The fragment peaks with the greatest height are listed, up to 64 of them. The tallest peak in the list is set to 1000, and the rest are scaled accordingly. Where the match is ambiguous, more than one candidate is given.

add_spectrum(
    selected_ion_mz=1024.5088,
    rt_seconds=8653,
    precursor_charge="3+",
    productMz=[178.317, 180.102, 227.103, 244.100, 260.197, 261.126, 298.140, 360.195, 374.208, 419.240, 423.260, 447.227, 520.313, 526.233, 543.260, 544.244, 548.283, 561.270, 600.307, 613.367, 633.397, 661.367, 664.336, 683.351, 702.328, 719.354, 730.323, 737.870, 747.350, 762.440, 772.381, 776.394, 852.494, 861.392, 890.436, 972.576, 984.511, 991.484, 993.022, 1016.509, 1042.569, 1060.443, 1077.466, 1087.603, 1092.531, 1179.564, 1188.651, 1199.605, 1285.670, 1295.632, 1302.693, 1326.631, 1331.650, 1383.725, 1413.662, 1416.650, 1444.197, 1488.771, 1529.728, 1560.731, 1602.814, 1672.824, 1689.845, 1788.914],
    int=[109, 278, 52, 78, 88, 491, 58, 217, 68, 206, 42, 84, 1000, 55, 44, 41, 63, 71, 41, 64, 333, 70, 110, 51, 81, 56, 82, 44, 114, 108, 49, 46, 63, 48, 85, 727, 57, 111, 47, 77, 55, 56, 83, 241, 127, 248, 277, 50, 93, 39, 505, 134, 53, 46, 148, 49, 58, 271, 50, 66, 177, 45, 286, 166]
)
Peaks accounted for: {"y3+": 419.24, "y4+": 548.28, "y5+": 661.37, "y6+": 776.39, "b8+": 852.49, "y7+": 890.44, "y8+": 991.48, "y9+": 1092.53, "y10+": 1179.56, "y22++": 1295.63, "y11+": 1326.63, "b13+": 1383.73, "y12+": 1413.66, "y25++": 1444.20, "y13+": 1560.73}
Call: LAPEALTRPFSAEQFSFSTTNDLEPFR, probability 0.85 / LAPEALTRPFSAEQFSFTSTNDLEPFR, probability 0.10
Mods: none; Elemental formula: C139H207N35O44; Precursor error: +0.3 ppm; Backbone bonds with an ion: 15 of 26; Observed mass: 3070.505 Da; Residues the ladder does not order: L1-A2, P3-A5, L6-R8, P9-E13, P25-R27

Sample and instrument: Proteolytic enzyme: trypsin. MS/MS fragmentation: HCD.